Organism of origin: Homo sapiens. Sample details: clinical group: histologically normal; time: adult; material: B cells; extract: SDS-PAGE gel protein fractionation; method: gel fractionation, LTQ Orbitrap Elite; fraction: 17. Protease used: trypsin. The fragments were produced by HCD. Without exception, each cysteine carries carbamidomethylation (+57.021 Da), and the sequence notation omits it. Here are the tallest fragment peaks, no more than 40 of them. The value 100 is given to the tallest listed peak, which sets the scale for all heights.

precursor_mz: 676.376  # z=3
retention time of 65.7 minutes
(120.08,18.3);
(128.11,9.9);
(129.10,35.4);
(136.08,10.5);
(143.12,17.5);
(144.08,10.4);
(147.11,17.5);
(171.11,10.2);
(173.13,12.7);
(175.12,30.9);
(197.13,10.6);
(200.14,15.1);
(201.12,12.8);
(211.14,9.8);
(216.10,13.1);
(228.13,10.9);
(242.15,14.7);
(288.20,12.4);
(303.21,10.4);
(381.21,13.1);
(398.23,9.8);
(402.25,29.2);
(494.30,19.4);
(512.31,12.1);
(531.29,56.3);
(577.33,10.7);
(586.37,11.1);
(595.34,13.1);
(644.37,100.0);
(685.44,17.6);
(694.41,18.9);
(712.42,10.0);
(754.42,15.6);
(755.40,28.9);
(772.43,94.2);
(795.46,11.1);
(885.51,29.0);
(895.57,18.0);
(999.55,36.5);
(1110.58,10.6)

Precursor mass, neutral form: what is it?
2026.106 Da; that is (m/z − 1.00728) times 3.

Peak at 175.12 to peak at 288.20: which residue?
Gap: 113.08 | Match: leucine or isoleucine (L/I) | Residue mass: 113.08

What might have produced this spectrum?
[Acetyl]-LDKLTVTSQNLQLENLR
Conf.: high, 99%

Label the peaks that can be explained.
128.11 a1 | 173.13 TV-CO internal | 175.12 y1 | 200.14 NL-CO internal | 201.12 TV internal | 216.10 SQ internal | 228.13 NL internal | 242.15 LQ internal | 288.20 y2 | 381.21 b3-H2O | 398.23 b7-H2O^2 | 402.25 y3 | 494.30 b4-H2O | 512.31 b4 | 531.29 y4 | 595.34 b5-H2O | 644.37 y5 | 694.41 b6-H2O | 712.42 b6 | 754.42 y6-H2O | 755.40 y6-NH3 | 772.43 y6 | 795.46 b7-H2O | 885.51 y7 | 999.55 y8

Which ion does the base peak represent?
m/z 644.37: y5, the last 5 residues (LENLR), charge 1+.

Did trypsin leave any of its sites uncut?
1 missed: after K3.

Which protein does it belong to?
HLA class II histocompatibility antigen gamma chain (CD74, P04233), residues 78 to 94.